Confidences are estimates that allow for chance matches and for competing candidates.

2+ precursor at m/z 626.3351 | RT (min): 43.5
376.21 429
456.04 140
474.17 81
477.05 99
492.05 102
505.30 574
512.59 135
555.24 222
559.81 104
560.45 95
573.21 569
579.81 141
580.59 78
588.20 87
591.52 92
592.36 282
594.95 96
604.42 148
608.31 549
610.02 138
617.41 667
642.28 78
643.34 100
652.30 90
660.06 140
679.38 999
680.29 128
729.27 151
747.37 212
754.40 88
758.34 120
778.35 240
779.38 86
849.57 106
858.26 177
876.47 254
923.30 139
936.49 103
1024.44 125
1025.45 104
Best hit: DSISAVSSEK(tmt) (confidence 0.99)
Mods: a TMT 6/10/11-plex tag on K10 | Precursor mass error: -0.0 ppm | Explained intensity: 65% | Taxon: Homo sapiens | Observed mass: 1250.656 Da | Order taken from the database: D1-I3
Explained peaks:
376.21 429 y1
456.04 140 n/a
474.17 81 b5
477.05 99 n/a
492.05 102 n/a
505.30 574 y2
512.59 135 n/a
555.24 222 b6-H2O
559.81 104 n/a
560.45 95 n/a
573.21 569 b6
579.81 141 n/a
580.59 78 n/a
588.20 87 n/a
591.52 92 n/a
592.36 282 y3
594.95 96 n/a
604.42 148 n/a
608.31 549 n/a
610.02 138 n/a
617.41 667 p-H2O²⁺
642.28 78 b7-H2O
643.34 100 n/a
652.30 90 n/a
660.06 140 n/a
679.38 999 y4
680.29 128 y4 isotope
729.27 151 b8-H2O
747.37 212 b8
754.40 88 n/a
758.34 120 n/a
778.35 240 y5
779.38 86 y5 isotope
849.57 106 y6
858.26 177 b9-H2O
876.47 254 b9
923.30 139 n/a
936.49 103 y7
1024.44 125 n/a
1025.45 104 n/a

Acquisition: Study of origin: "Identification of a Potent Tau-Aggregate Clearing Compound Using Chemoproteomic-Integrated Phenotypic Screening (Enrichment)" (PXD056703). The analysed material came from Homo sapiens. The sample: strain: SH-SY5Y; material: cell lysate; extract: streptavidin enrichment of probe-labelled proteins. Digestion: trypsin. Instrument used: Orbitrap Fusion Lumos. Fragmentation used: CID. MS2 resolution: low (0.5 m/z tolerance).